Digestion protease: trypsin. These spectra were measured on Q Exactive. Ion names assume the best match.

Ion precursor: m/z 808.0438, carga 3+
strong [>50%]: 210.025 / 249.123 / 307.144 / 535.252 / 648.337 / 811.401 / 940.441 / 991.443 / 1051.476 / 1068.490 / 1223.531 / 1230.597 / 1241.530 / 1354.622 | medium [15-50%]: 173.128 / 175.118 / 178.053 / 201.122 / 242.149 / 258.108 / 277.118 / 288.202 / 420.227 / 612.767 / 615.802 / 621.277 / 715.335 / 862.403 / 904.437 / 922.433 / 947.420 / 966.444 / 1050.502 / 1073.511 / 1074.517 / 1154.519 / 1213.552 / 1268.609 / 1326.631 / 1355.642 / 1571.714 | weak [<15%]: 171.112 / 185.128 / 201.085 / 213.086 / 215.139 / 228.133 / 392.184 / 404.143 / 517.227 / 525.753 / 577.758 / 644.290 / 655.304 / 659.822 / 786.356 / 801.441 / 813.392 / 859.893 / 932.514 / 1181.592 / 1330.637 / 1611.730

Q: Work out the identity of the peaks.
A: 307.144 is y2 +C[+57.0215]K, 420.227 is y3 +L, 535.252 is y4 +D, 648.337 is y5 +L, 811.401 is y6 +Y, 940.441 is y7 +E, 1068.490 is y8 +Q, 1181.592 is y9 +L, 1268.609 is y10 +S, 1073.511 is y17^2, 277.118 is b2 +FE, 862.403 is b7, 991.443 is b8 +E, 1154.519 is b9 +Y, 577.758 is b9^2, 1241.530 is b10 +S, 621.277 is b10^2, 1354.622 is b11 +L, 1611.730 is b13 +QE, 922.433 is y7-H2O, 1050.502 is y8-H2O, 1051.476 is y8-NH3, 525.753 is y8-H2O^2, 1223.531 is b10-H2O, 612.767 is b10-NH3^2, 249.123 is a2, 1213.552 is a10, 1326.631 is a11, 173.128 is int(SL-CO), 201.085 is int(EA), 201.122 is int(SL), 242.149 is int(LQ), 258.108 is int(QE)

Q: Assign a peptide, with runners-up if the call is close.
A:
- FEATRQEEYSLQEYLDLC[+57.0215]K, probability 99%

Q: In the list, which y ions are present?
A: y2, y3, y4, y5, y6, y7, y8, y9, y10 and y17.

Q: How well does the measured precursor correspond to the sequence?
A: The calculated value is m/z 808.0459, and the resulting error is -2.6 ppm.

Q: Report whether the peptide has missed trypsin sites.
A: 1 in total, after R5.

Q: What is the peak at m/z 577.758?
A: At m/z 577.758 the ion is b9^2, which denotes the first 9 residues (FEATRQEEY), charge 2+.